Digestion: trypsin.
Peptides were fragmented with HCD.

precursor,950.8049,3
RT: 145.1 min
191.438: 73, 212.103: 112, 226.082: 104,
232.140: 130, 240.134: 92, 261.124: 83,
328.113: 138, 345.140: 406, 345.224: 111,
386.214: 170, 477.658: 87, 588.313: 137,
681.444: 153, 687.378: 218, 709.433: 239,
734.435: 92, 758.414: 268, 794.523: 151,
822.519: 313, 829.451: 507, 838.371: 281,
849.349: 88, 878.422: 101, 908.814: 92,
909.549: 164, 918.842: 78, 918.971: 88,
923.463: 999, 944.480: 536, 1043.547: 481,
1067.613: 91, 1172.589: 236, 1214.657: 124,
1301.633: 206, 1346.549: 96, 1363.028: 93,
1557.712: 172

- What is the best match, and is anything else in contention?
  {"ATGRPLIISTGM[+15.9949]STM[+15.9949]EEVDAAVNELGR": "very high"}

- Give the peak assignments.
  212.103  b3-H2O
232.140  y2
345.224  y3
386.214  b4
588.313  y5
681.444  a7
687.378  y6
709.433  b7
758.414  y7
794.523  a8
822.519  b8
829.451  y8
909.549  b9
944.480  y9
1043.547  y10
1067.613  b11
1172.589  y11
1214.657  b12
1301.633  y12

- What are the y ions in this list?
  y2, y3, y5, y6, y7, y8, y9, y10, y11 and y12.